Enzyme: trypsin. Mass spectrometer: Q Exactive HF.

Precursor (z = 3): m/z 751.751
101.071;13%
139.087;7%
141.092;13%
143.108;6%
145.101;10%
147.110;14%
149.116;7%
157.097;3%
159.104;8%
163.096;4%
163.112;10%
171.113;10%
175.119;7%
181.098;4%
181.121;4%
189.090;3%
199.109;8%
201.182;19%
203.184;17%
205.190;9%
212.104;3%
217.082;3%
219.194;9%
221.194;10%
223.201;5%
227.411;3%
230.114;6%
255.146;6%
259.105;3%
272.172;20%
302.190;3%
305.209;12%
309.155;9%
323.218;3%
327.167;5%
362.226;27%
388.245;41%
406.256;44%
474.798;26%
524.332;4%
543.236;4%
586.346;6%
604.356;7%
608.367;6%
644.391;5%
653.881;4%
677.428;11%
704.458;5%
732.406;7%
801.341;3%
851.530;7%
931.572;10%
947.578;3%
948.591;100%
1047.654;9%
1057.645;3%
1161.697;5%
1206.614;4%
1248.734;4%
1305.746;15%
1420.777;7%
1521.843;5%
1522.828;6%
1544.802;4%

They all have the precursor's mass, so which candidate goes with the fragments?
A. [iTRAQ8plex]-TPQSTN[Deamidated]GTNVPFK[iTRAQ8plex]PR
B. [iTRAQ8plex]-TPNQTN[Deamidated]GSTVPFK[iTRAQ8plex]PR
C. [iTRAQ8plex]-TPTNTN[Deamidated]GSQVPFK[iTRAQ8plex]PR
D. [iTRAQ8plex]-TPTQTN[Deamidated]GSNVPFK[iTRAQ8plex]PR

Option D.

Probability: 99%
Peak annotations:
imm. Q: 101.071
int(PT-CO): 171.113
y1+: 175.119
int(PT-H2O): 181.098
int(PT): 199.109
int(TQ-H2O): 212.104
int(TN[Deamidated]): 217.082
int(TQ): 230.114
y2-NH3+: 255.146
y2+: 272.172
tag ion: 305.209
b1+: 406.256
y5++: 474.798
y6++: 524.332
int(PTQTN[Deamidated]): 543.236
b3-H2O+: 586.346
b3+: 604.356
int(PFK[iTRAQ8plex]): 677.428
y3+: 704.458
b4+: 732.406
y4+: 851.530
y5-NH3+: 931.572
y5+: 948.591
y6+: 1047.654
y7+: 1161.697
y8+: 1248.734
y9+: 1305.746
y10+: 1420.777
y11+: 1521.843